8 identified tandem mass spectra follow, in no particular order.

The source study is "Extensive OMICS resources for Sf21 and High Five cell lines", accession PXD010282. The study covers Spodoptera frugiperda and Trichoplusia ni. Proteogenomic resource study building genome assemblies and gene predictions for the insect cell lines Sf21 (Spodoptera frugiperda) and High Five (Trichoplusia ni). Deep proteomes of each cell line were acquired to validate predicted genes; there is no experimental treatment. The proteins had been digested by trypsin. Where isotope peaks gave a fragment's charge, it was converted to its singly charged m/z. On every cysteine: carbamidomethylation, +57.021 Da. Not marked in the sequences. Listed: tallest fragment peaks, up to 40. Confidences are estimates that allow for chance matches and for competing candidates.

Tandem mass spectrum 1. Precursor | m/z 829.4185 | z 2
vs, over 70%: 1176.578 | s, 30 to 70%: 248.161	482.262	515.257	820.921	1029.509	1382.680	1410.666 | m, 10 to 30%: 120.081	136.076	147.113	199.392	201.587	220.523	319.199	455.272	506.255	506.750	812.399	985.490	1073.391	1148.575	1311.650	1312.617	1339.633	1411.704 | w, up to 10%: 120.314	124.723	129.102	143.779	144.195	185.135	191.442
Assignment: RQAVTNSGNTFYATK, 0.90
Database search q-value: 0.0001; Residues whose order the peaks leave open: R1-V4, T5-T10
Assignments: b11 = 1176.578, b10 2+ = 515.257, y2 = 248.161, b10 = 1029.509, b13 = 1410.666, y4 = 482.262, a13 = 1382.680, Y immonium = 136.076, y3 = 319.199, F immonium = 120.081, a12 = 1311.650, y1 = 147.113, b10-NH3 2+ = 506.750, b10-H2O 2+ = 506.255, b4 = 455.272, b12 = 1339.633, y1-H2O = 129.102

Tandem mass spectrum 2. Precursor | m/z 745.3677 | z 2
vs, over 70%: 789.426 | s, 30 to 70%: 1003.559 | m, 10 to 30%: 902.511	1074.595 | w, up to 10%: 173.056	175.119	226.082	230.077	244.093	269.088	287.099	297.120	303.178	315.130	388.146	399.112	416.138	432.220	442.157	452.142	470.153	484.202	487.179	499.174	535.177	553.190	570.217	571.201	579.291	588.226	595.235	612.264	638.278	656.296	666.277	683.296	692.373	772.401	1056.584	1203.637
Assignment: GDNEATIPLFEQR, 0.99
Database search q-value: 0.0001; Residues whose order the peaks leave open: G1-D2
Assignments: y6 = 789.426, y8 = 1003.559, y9 = 1074.595, y7 = 902.511, y2 = 303.178, y6-NH3 = 772.401, NE internal = 244.093, b7-H2O = 683.296, y10 = 1203.637, b4 = 416.138, y4 = 579.291, b6-H2O = 570.217, b3 = 287.099, NEA internal = 315.130, y3 = 432.220, y1 = 175.119, b6 = 588.226, y9-H2O = 1056.584, y5 = 692.373, b6-NH3 = 571.201, b4-NH3 = 399.112, NE-H2O internal = 226.082, b5 = 487.179, b5-NH3 = 470.153, a4 = 388.146, NEA-H2O internal = 297.120, b2 = 173.056, b3-H2O = 269.088, DN internal = 230.077

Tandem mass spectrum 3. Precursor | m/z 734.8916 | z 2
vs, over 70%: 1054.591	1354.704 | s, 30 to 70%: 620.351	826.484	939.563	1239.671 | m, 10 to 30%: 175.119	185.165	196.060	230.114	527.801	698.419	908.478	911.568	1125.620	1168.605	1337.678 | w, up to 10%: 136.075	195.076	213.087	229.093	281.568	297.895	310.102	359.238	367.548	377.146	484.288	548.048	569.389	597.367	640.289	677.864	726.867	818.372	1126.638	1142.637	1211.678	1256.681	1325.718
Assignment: LVDRITQLDANNP, 0.99
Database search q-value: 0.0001; Residues whose order the peaks leave open: L1-R4, N12-P13
Assignments: b9 = 1054.591, b11 = 1239.671, b8 = 939.563, b7 = 826.484, b10 = 1125.620, y12-H2O = 1337.678, y2 = 230.114, b6 = 698.419, b9 2+ = 527.801, a8 = 911.568, a2 = 185.165, a11 = 1211.678, y2-NH3 = 213.087, NN internal = 229.093, b4 = 484.288, b5 = 597.367

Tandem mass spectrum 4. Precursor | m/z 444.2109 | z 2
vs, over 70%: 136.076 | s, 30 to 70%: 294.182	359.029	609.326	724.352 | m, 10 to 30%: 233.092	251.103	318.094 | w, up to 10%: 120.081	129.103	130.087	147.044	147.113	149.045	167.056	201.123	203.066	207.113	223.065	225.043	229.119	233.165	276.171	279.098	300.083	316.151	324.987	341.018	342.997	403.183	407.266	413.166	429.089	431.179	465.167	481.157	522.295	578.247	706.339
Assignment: YDSDIFK, 0.99
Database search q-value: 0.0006; Residues whose order the peaks leave open: none
Assignments: Y immonium = 136.076, y6 = 724.352, y2 = 294.182, y5 = 609.326, DSD internal = 318.094, a2 = 251.103, y3 = 407.266, y1 = 147.113, SDI internal = 316.151, DSDI internal = 431.179, b2 = 279.098, DSD-H2O internal = 300.083, y6-H2O = 706.339, y1-H2O = 129.103, y1-NH3 = 130.087, y4 = 522.295, y2-H2O = 276.171, F immonium = 120.081, b4 = 481.157, DS internal = 203.066, DI-CO internal = 201.123, DI internal = 229.119

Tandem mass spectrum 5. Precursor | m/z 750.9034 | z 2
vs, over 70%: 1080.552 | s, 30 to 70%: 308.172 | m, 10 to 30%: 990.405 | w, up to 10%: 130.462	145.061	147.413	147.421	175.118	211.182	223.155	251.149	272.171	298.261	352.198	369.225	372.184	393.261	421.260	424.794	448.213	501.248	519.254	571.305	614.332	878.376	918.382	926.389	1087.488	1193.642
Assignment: VAHIPVTPDMAPPR, 0.90
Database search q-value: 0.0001; Residues whose order the peaks leave open: V1-H3, P5-D9, M10-A11
Assignments: y10 = 1080.552, b3 = 308.172, y11 = 1193.642, b4 = 421.260, y5 = 571.305, HI internal = 251.149, a4 = 393.261, HI-CO internal = 223.155, y3 = 369.225, y1 = 175.118, y3-NH3 = 352.198, y2 = 272.171

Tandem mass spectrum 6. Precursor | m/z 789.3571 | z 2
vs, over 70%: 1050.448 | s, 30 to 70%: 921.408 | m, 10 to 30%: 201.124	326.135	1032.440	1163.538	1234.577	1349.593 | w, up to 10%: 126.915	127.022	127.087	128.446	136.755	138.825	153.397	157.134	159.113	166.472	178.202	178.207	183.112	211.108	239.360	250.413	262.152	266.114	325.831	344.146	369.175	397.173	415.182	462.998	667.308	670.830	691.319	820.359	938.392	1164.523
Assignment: EVDAIETEWNESR, 0.99
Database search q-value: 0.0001; Residues whose order the peaks leave open: E1-V2, W9-E11, S12-R13
Assignments: y8 = 1050.448, y7 = 921.408, a2 = 201.124, y11 = 1349.593, y9 = 1163.538, y8-H2O = 1032.440, b3-H2O = 326.135, y10 = 1234.577, b2-H2O = 211.108, y5 = 691.319, b4-H2O = 397.173, y6 = 820.359, b4 = 415.182, b3 = 344.146, y2 = 262.152

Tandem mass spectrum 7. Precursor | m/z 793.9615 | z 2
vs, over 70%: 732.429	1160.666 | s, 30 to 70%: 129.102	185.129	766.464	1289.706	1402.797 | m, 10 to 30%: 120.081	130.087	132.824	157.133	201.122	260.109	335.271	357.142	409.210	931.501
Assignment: LALEGGSVKPEVFIK, 0.90
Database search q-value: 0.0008; Residues whose order the peaks leave open: L1-A2, G5-K9, P10-K15
Assignments: y6 = 732.429, y11 = 1160.666, b2 = 185.129, y13 = 1402.797, y1-H2O = 129.102, y12 = 1289.706, a2 = 157.133, y1-NH3 = 130.087, F immonium = 120.081

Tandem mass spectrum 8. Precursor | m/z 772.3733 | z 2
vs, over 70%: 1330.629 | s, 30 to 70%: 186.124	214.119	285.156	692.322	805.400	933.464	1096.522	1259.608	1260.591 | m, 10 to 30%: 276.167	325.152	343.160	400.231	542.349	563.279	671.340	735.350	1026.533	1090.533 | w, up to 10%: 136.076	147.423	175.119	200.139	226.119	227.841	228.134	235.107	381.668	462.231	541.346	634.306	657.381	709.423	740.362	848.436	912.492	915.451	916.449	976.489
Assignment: NVAYYQLETGETR, 0.99
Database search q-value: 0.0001; Residues whose order the peaks leave open: N1-V2, G10-E11
Assignments: y11 = 1330.629, a2 = 186.124, b2 = 214.119, y9 = 1096.522, b3 = 285.156, y7 = 805.400, y8 = 933.464, y6 = 692.322, y5 = 563.279, y2 = 276.167, Y immonium = 136.076, y1 = 175.119, y4 = 462.231, AY internal = 235.107, y8-H2O = 915.451